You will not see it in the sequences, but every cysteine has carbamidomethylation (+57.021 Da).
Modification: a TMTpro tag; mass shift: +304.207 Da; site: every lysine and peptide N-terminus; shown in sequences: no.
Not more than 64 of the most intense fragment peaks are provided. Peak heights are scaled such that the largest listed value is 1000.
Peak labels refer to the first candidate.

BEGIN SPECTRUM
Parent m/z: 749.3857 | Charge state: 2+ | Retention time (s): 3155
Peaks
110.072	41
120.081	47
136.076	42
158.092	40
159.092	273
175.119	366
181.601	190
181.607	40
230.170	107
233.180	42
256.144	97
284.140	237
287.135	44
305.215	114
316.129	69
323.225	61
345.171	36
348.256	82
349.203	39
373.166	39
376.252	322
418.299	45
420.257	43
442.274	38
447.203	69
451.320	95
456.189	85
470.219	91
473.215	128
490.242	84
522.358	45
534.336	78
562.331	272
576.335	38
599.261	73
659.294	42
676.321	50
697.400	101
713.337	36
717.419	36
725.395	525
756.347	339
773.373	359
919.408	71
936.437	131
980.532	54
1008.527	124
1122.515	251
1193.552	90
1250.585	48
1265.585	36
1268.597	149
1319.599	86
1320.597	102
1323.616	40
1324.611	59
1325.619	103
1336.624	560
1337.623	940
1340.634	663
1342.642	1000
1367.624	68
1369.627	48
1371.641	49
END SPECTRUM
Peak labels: b(3) at 725.395 | y(1) at 175.119 | y(5) at 773.373 | y(5)-NH3 at 756.347 | b(1) at 376.252 | imm(W) at 159.092 | b(2) at 562.331 | y(7) at 1122.515 | y(6) at 936.437 | y(3)-NH3 at 473.215 | b(5) at 1008.527 | cleaved tag at 305.215 | a(3) at 697.400 | internal PWW at 470.219 | y(3) at 490.242 | a(1) at 348.256 | a(2) at 534.336 | internal PWWE at 599.261 | y(6)-NH3 at 919.408 | internal WYP at 447.203 | a(5) at 980.532 | y(4) at 676.321 | y(2)-NH3 at 287.135 | y(4)-NH3 at 659.294 | imm(Y) at 136.076 | y(1)-NH3 at 158.092
Possible identities:
* AWYPWWER	secure
Modified residues: only the fixed ones | Theoretical neutral mass: 1496.7526 Da | Precursor error: +2.9 ppm | Bond coverage: 6 of 7 | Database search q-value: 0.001 | From protein: Valine--tRNA ligase (Vars1, Q9Z1Q9) | Location: 307-314 | Protein's organism: Mus musculus

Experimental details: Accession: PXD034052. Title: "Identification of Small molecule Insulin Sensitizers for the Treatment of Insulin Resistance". Organism(s): Mus musculus. Reduction, alkylation, SP3 cleanup, trypsin/Lys-C digestion, TMTpro-16plex labelling, pooling, basic pH reverse-phase fractionation (24 fractions, 12 analysed), stage-tip desalting, LC-MS/MS on Orbitrap Eclipse. Recorded for this sample: multiplex: pooled TMTpro-16plex channels of mixed experimental conditions. Digest: trypsin. Spectra from Orbitrap Eclipse, fragmentation method HCD.